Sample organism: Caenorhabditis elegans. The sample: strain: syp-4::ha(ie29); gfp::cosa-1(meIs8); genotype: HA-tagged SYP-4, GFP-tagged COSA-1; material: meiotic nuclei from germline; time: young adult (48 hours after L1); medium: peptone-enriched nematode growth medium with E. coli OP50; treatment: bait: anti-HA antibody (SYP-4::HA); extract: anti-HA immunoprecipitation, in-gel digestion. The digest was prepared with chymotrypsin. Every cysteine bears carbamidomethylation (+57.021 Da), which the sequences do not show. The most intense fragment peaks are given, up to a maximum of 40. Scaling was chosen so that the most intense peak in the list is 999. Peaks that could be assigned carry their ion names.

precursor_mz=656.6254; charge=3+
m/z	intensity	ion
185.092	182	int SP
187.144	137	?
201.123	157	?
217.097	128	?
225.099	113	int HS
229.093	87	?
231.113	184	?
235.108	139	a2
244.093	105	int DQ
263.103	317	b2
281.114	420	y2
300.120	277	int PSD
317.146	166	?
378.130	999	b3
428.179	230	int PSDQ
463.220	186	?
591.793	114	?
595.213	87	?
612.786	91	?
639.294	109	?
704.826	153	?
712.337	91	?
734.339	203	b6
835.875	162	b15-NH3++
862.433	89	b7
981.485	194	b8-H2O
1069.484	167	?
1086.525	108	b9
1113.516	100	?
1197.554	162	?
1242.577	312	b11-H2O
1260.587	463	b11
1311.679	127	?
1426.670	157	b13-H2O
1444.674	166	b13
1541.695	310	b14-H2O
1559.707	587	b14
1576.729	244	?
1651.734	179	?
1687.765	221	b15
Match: FDDIKDKHSSSPSDQFD, 99%
Mods: none | Chemical formula: C84H122N22O33 | Monoisotopic mass: 1966.8545 Da | Share of listed intensity explained: 68% | Bond coverage: 9 of 16 | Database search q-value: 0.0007 | Species: Caenorhabditis elegans | Neutral mass: 1966.854 Da